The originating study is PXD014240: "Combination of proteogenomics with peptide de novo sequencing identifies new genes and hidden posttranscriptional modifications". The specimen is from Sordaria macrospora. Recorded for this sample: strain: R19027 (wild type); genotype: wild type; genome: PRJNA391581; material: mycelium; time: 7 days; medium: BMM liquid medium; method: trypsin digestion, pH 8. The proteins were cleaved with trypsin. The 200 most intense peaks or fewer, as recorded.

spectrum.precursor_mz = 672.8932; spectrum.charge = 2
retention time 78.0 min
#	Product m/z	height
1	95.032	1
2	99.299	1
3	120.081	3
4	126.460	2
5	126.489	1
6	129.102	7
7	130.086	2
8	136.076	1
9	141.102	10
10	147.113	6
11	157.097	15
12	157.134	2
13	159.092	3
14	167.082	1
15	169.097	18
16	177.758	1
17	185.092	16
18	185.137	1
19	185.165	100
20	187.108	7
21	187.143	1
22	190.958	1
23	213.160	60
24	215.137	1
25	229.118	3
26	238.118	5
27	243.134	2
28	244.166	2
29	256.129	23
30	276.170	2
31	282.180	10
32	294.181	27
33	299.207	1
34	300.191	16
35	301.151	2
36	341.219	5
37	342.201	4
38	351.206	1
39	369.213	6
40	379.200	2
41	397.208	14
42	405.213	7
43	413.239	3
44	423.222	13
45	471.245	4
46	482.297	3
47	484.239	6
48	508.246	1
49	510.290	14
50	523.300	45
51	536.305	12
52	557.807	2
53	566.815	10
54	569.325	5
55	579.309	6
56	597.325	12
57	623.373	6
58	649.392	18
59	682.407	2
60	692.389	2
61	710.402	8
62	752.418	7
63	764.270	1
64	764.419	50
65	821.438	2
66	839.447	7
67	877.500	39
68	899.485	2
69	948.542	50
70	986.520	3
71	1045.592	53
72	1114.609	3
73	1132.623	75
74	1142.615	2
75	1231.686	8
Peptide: IVSPAIDLIEFK
Confidence: 0.99
PTMs: none; Chemical formula: C64H105N13O18; Calculated monoisotopic mass: 1343.7701 Da; Bond coverage: 11 of 11; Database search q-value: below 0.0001; Protein match: RanGTP-binding protein (SMACR_03425, A0A8S8ZGP6); Protein positions: 61-72; Species: Sordaria macrospora; Precursor neutral mass: 1343.772 Da; Order not fixed by the main ion series: none
Peak labels:
- 120.08: Imm-F
- 129.10: y1-H2O
- 130.09: y1-NH3
- 141.10: int(PA-CO)
- 147.11: y1
- 157.10: int(SP-CO)
- 167.08: int(SP-H2O)
- 169.10: int(PA)
- 185.09: int(SP)
- 185.17: a2
- 187.11: int(VS)
- 213.16: b2
- 215.14: int(IE-CO)
- 229.12: int(ID)
- 238.12: int(SPA-H2O)
- 243.13: int(IE)
- 256.13: int(SPA)
- 276.17: y2-H2O
- 282.18: b3-H2O
- 294.18: y2
- 300.19: b3
- 342.20: int(IDL)
- 369.21: int(SPAI)
- 397.21: int(PAID)
- 405.21: y3-H2O
- 413.24: int(AIDL)
- 423.22: y3
- 471.25: int(DLIE)
- 510.29: int(PAIDL)
- 523.30: y9++
- 536.31: y4
- 557.81: y10-H2O++
- 566.82: y10++
- 623.37: int(PAIDLI)
- 649.39: y5
- 764.42: y6
- 877.50: y7
- 948.54: y8
- 1045.59: y9
- 1114.61: y10-H2O
- 1132.62: y10
- 1231.69: y11